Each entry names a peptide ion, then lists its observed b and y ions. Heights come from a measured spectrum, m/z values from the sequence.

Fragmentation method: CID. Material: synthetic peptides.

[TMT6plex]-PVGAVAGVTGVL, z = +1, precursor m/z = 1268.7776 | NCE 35
add_peak(426.291, 70) [b2]
add_peak(483.313, 110) [b3]
add_peak(554.350, 260) [b4]
add_peak(653.418, 380) [b5]
add_peak(724.456, 360) [b6]
add_peak(781.477, 420) [b7]
add_peak(880.545, 669) [b8]
add_peak(981.593, 340) [b9]
add_peak(1038.615, 330) [b10]
add_peak(1137.683, 999) [b11]

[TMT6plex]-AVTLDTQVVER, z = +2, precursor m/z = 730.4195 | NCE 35
add_peak(301.207, 879) [b1]
add_peak(304.162, 50) [y2]
add_peak(400.276, 999) [b2]
add_peak(403.230, 100) [y3]
add_peak(423.719, 10) [y7^2+]
add_peak(480.261, 90) [y8^2+]
add_peak(501.323, 739) [b3]
add_peak(502.298, 290) [y4]
add_peak(530.785, 20) [y9^2+]
add_peak(614.407, 579) [b4]
add_peak(630.357, 90) [y5]
add_peak(830.482, 110) [b6]
add_peak(846.432, 360) [y7]
add_peak(958.541, 420) [b7]
add_peak(959.516, 559) [y8]
add_peak(1057.609, 420) [b8]
add_peak(1060.563, 839) [y9]
add_peak(1156.677, 270) [b9]
add_peak(1159.632, 659) [y10]
add_peak(1285.720, 430) [b10]

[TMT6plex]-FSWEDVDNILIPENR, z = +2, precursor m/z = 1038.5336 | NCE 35
add_peak(289.162, 30) [y2]
add_peak(377.239, 80) [b1]
add_peak(464.271, 100) [b2]
add_peak(515.257, 819) [y4]
add_peak(628.341, 170) [y5]
add_peak(650.350, 70) [b3]
add_peak(741.425, 180) [y6]
add_peak(779.393, 200) [b4]
add_peak(854.509, 70) [y7]
add_peak(894.419, 829) [b5]
add_peak(968.552, 999) [y8]
add_peak(993.488, 150) [b6]
add_peak(1083.579, 130) [y9]
add_peak(1108.515, 839) [b7]
add_peak(1182.648, 569) [y10]
add_peak(1222.558, 200) [b8]
add_peak(1297.675, 170) [y11]
add_peak(1335.642, 280) [b9]
add_peak(1426.717, 110) [y12]
add_peak(1448.726, 460) [b10]
add_peak(1561.810, 759) [b11]
add_peak(1612.797, 70) [y13]
add_peak(1699.829, 130) [y14]
add_peak(1787.905, 30) [b13]
add_peak(1901.948, 20) [b14]

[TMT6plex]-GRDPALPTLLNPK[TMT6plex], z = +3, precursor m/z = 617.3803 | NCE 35
add_peak(222.150, 20) [b2^2+]
add_peak(237.168, 30) [y2^2+]
add_peak(279.664, 170) [b3^2+]
add_peak(294.189, 50) [y3^2+]
add_peak(363.708, 40) [b5^2+]
add_peak(376.276, 230) [y1]
add_peak(407.273, 10) [y5^2+]
add_peak(420.250, 160) [b6^2+]
add_peak(443.293, 10) [b2]
add_peak(468.777, 30) [b7^2+]
add_peak(473.328, 999) [y2]
add_peak(506.324, 100) [y7^2+]
add_peak(519.301, 240) [b8^2+]
add_peak(558.320, 160) [b3]
add_peak(562.866, 30) [y8^2+]
add_peak(575.843, 430) [b9^2+]
add_peak(587.371, 360) [y3]
add_peak(598.384, 70) [y9^2+]
add_peak(632.385, 300) [b10^2+]
add_peak(646.911, 30) [y10^2+]
add_peak(689.406, 619) [b11^2+]
add_peak(700.456, 180) [y4]
add_peak(726.410, 20) [b5]
add_peak(737.933, 10) [b12^2+]
add_peak(813.540, 40) [y5]
add_peak(839.494, 200) [b6]
add_peak(914.587, 30) [y6]
add_peak(1011.640, 70) [y7]
add_peak(1037.594, 30) [b8]
add_peak(1150.678, 40) [b9]
add_peak(1263.762, 20) [b10]
add_peak(1292.814, 50) [y10]
add_peak(1377.805, 20) [b11]